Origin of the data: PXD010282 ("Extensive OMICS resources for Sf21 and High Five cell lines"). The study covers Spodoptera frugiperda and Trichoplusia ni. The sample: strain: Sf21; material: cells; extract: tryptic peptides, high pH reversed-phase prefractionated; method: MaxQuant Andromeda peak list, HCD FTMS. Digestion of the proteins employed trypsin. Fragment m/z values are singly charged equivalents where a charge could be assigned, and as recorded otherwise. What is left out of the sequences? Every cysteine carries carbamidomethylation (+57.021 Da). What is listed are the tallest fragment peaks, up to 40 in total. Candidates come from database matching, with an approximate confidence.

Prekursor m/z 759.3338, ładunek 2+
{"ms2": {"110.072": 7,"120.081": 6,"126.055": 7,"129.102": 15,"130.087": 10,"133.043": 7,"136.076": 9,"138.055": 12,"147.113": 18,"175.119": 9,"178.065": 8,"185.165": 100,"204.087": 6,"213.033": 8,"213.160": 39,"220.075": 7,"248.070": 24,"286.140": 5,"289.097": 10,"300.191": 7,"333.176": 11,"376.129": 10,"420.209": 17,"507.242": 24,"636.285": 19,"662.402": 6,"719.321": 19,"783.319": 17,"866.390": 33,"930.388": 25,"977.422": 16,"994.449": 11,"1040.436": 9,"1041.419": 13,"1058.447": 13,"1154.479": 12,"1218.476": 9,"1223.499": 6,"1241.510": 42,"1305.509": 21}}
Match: LVSCQFM(ox)ESSGEK
Probability: 99%
Not ruled out: none in contention
Modifications: oxidation on M7
Formula: C62H100N16O24S2
Mass error: -0.5 ppm
Neutral mass: 1516.653 Da
Marked peaks: 147.113 y1 +K, 333.176 y3 +GE, 420.209 y4 +S, 507.242 y5 +S, 636.285 y6 +E, 783.319 y7 +M(ox), 930.388 y8 +F, 1058.447 y9 +Q, 1218.476 y10 +C, 1305.509 y11 +S, 213.160 b2 +LV, 300.191 b3 +S, 129.102 y1-H2O, 130.087 y1-NH3, 719.321 y7-CH4SO, 866.390 y8-CH4SO, 994.449 y9-CH4SO, 1040.436 y9-H2O, 1041.419 y9-NH3, 1154.479 y10-CH4SO, 1241.510 y11-CH4SO, 185.165 a2, 220.075 int. SC-CO, 248.070 int. SC, 289.097 int. CQ, 376.129 int. SCQ, 120.081 imm. F, 133.043 imm. C(cam)